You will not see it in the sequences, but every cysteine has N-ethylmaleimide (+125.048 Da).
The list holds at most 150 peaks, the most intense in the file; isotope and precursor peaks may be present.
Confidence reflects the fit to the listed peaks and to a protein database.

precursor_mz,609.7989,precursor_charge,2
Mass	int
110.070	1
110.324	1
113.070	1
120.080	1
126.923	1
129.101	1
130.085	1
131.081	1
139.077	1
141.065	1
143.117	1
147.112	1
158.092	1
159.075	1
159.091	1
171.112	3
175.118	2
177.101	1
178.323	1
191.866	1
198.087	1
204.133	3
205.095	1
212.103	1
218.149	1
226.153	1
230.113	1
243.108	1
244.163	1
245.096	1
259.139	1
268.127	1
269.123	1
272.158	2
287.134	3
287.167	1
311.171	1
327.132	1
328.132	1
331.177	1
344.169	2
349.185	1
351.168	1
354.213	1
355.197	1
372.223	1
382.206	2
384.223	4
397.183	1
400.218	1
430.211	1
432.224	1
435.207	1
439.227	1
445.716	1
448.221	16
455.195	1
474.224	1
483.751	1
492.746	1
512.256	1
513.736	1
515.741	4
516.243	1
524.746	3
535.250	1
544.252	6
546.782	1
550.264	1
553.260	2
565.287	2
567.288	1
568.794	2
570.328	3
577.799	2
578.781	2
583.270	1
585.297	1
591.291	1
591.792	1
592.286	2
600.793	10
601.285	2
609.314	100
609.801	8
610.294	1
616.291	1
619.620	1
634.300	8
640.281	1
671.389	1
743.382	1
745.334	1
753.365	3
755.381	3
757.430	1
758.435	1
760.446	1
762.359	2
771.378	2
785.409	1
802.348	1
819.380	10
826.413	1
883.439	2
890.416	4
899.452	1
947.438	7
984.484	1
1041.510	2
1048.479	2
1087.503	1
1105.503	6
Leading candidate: IGTGAGQWPM(ox)GK
Estimated confidence: 0.99
Could also be: none in contention
Molecular formula: C53H83N15O16S | Theoretical neutral mass: 1217.5863 Da | Explained intensity: 49% | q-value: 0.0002 | From protein: BY PROTMAP: gi|472588334|gb|EMS25806.1| lupus La protein [Rhodosporidium toruloides NP11] gi|647396121|emb|CDR38144.1| RHTO0S03e04522g1_1 [Rhodosporidium toruloides] (FGENESH: predicted gene_1.683, A0A0K3C894) | Location: 359-370 | Organism: Rhodotorula toruloides | Measured neutral mass: 1217.583 Da
Fragment annotation: 129.10 (y1-H2O), 130.09 (y1-NH3), 131.08 (internal-GT-CO), 141.07 (internal-GT-H2O), 143.12 (a2), 147.11 (y1), 159.08 (internal-GT), 159.09 (Imm-W), 171.11 (b2), 204.13 (y2), 212.10 (internal-TGA-H2O), 230.11 (internal-TGA), 244.16 (a3), 245.10 (internal-PM(ox)), 272.16 (b3), 287.13 (internal-GTGA), 311.17 (b4-H2O), 351.17 (y3), 372.22 (a5), 382.21 (b5-H2O), 384.22 (y4-CH4SO), 400.22 (b5), 430.21 (y4-H2O), 439.23 (b6-H2O), 445.72 (y8^2), 448.22 (y4), 474.22 (y9^2), 492.75 (y10-CH4SO^2), 515.74 (y10-H2O^2), 516.24 (y10-H2O^2+i), 524.75 (y10^2), 544.25 (y11-H2O^2), 553.26 (y11^2), 567.29 (b7-H2O), 577.80 (p-CH4SO^2), 585.30 (b7), 600.79 (p-H2O^2), 601.29 (p-NH3^2), 609.80 (p^2), 634.30 (y5), 743.38 (a8), 745.33 (y6-NH3), 753.37 (b8-H2O), 755.38 (y7-CH4SO), 762.36 (y6), 771.38 (b8), 802.35 (y7-NH3), 819.38 (y7), 826.41 (y8-CH4SO), 883.44 (y9-CH4SO), 890.42 (y8), 947.44 (y9), 984.48 (y10-CH4SO), 1041.51 (y11-CH4SO), 1048.48 (y10), 1087.50 (y11-H2O), 1105.50 (y11)

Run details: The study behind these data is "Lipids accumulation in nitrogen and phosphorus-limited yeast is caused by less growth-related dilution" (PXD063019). Species in the dataset: Yarrowia lipolytica and Rhodotorula toruloides. Peptides were generated by digestion with trypsin. The peptide ions were fragmented by HCD.